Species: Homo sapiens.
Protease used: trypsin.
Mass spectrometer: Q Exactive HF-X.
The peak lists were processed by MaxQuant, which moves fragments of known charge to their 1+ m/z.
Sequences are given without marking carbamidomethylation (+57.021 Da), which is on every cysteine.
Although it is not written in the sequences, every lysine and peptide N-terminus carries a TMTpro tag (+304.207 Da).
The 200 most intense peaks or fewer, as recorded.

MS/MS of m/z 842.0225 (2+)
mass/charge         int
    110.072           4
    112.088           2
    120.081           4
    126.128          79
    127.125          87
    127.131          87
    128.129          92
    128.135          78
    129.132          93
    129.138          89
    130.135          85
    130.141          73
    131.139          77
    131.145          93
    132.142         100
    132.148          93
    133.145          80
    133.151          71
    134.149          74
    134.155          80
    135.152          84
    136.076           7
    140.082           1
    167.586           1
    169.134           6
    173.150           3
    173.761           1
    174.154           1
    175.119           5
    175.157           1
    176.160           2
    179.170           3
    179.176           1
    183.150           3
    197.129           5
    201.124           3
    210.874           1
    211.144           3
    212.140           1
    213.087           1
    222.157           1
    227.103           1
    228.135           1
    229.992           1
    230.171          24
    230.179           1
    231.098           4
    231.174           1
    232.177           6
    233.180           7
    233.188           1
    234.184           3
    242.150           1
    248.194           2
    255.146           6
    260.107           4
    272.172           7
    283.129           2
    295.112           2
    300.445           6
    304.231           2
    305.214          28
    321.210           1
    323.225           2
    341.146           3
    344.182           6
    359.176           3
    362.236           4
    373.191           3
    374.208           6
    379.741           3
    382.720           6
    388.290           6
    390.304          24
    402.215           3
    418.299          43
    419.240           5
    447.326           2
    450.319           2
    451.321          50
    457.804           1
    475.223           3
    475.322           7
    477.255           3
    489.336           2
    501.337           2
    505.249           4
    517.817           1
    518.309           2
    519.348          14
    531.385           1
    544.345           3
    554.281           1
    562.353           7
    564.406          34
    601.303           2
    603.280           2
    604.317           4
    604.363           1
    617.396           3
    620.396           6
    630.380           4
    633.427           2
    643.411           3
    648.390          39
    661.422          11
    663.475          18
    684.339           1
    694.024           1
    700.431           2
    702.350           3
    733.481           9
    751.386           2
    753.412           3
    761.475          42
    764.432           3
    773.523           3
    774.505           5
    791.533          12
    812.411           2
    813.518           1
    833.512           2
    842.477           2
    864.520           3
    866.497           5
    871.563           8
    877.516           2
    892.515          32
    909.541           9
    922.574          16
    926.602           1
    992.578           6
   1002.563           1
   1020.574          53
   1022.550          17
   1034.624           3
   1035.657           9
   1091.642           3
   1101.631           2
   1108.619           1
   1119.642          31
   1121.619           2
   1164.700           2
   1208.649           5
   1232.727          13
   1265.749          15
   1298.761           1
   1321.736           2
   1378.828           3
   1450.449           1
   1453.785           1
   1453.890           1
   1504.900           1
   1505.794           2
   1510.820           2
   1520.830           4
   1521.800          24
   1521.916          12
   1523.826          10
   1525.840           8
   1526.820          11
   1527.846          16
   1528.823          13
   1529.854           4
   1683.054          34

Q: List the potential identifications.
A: ITELMQVLK
Est. probability: 0.99

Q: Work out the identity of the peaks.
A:
reporter ion: 126.13
reporter ion: 127.13
reporter ion: 127.13
reporter ion: 128.13
reporter ion: 128.14
reporter ion: 129.13
reporter ion: 129.14
reporter ion: 130.14
reporter ion: 130.14
reporter ion: 131.14
reporter ion: 131.15
reporter ion: 132.14
reporter ion: 132.15
reporter ion: 133.15
reporter ion: 133.15
reporter ion: 134.15
reporter ion: 134.16
reporter ion: 135.15
int TE-H2O: 213.09
int QV: 228.14
int TE: 231.10
int MQ: 260.11
cleaved tag: 305.21
int TEL: 344.18
int MQV: 359.18
int LMQ: 373.19
a1+: 390.30
b1+: 418.30
y1+: 451.32
int TELM: 475.22
b2-H2O+: 501.34
b2+: 519.35
y2+: 564.41
a3+: 620.40
b3-H2O+: 630.38
b3+: 648.39
y3+: 663.48
a4+: 733.48
b4+: 761.48
y4-H2O+: 773.52
y4-NH3+: 774.51
y4+: 791.53
p-NH3++: 833.51
a5+: 864.52
b5+: 892.52
y5+: 922.57
a6+: 992.58
b6-H2O+: 1002.56
b6+: 1020.57
y6+: 1035.66
a7+: 1091.64
b7-H2O+: 1101.63
b7+: 1119.64
y7+: 1164.70
b8+: 1232.73
y8+: 1265.75

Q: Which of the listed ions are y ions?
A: y1, y2, y3, y4, y5, y6, y7 and y8.